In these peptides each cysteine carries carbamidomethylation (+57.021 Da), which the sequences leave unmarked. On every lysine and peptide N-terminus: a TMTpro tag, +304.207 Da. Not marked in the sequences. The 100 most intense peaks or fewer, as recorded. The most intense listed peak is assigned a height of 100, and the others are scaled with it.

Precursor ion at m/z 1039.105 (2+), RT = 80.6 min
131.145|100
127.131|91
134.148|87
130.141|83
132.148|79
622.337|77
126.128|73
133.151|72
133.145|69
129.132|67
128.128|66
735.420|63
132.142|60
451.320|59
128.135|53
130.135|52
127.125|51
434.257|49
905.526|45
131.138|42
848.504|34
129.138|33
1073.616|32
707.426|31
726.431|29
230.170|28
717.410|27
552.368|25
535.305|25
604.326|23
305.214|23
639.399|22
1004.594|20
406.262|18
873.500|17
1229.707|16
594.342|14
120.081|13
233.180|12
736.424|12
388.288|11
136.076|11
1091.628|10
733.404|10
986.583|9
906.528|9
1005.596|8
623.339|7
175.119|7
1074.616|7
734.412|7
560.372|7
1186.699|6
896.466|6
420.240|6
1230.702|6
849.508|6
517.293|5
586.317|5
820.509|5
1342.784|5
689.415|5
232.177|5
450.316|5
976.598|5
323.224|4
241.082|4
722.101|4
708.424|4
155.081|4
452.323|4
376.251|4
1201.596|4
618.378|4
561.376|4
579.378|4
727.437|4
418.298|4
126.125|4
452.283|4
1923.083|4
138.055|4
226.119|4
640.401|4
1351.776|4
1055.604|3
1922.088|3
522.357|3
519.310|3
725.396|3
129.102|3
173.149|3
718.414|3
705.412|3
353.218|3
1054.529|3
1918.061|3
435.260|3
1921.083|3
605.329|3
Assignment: ETSIIGVSLFSSTK
Reliability: 0.99
Lower-ranked matches: none in contention
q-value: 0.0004
Protein: Quinone oxidoreductase (Cryz, Q6AYT0)
Location: 263-276
Protein's organism: Rattus norvegicus
Residues whose order the peaks leave open: none
Labelled peaks: 120.08 imm F, 126.13 reporter, 126.13 reporter, 127.13 reporter, 127.13 reporter, 128.13 reporter, 128.14 reporter, 129.13 reporter, 129.14 reporter, 130.14 reporter, 130.14 reporter, 131.14 reporter, 131.15 reporter, 132.14 reporter, 132.15 reporter, 133.15 reporter, 133.15 reporter, 134.15 reporter, 305.21 whole tag, 406.26 a1+, 434.26 b1+, 435.26 b1+ M+1, 451.32 y1+, 452.32 y1+ M+1, 517.29 b2-H2O+, 535.31 b2+, 552.37 y2+, 594.34 a3+, 604.33 b3-H2O+, 605.33 b3-H2O+ M+1, 622.34 b3+, 623.34 b3+ M+1, 639.40 y3+, 640.40 y3+ M+1, 707.43 a4+, 708.42 y4-H2O+, 717.41 b4-H2O+, 718.41 b4-H2O+ M+1, 726.43 y4+, 727.44 y4+ M+1, 735.42 b4+, 736.42 b4+ M+1, 820.51 a5+, 848.50 b5+, 849.51 b5+ M+1, 873.50 y5+, 905.53 b6+, 906.53 b6+ M+1, 976.60 a7+, 986.58 y6+, 1004.59 b7+, 1005.60 b7+ M+1, 1055.60 y7-H2O+, 1073.62 y7+, 1074.62 y7+ M+1, 1091.63 b8+, 1186.70 b9-H2O+, 1229.71 y9+, 1230.70 y9+ M+1, 1342.78 y10+, 1351.78 b10+

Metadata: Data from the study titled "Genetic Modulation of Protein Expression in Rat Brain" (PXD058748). Material from Rattus norvegicus was analysed. Sample details: material: whole brain. enzyme=trypsin. MS instrument: Orbitrap Fusion | fragmentation: HCD.